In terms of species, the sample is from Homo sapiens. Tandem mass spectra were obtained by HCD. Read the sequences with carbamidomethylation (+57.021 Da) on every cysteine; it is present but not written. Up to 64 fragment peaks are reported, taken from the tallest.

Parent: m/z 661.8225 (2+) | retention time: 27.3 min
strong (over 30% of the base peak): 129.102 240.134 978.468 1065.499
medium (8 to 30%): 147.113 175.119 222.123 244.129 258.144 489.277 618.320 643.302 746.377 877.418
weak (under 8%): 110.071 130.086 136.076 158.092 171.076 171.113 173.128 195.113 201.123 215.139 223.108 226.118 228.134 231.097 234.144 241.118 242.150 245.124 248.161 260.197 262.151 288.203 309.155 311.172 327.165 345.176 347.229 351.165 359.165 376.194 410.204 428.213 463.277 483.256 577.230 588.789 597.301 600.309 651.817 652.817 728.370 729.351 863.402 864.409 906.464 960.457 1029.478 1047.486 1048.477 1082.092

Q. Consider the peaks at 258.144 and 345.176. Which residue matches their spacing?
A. With a residue mass of 87.032, serine (S) matches the gap of 87.032.

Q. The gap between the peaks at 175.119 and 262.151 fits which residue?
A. The distance between the peaks is 87.032, which fits the residue mass of serine (S), 87.032.

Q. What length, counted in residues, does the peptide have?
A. Its length is 11 residues.

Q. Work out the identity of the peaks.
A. 175.119: y1; 262.151: y2; 376.194: y3; 489.277: y4; 618.320: y5; 746.377: y6; 877.418: y7; 978.468: y8; 1065.499: y9; 597.301: y10(2+); 258.144: b2; 345.176: b3; 158.092: y1-17; 245.124: y2-17; 359.165: y3-17; 600.309: y5-18; 728.370: y6-18; 729.351: y6-17; 960.457: y8-18; 1047.486: y9-18; 1048.477: y9-17; 588.789: y10-17(2+); 240.134: b2-18; 241.118: b2-17; 327.165: b3-18; 428.213: b4-18; 652.817: p-18(2+); 228.134: internal LN

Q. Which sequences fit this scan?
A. EKSTMQELNSR [99%]

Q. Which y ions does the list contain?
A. y1, y2, y3, y4, y5, y6, y7, y8, y9 and y10.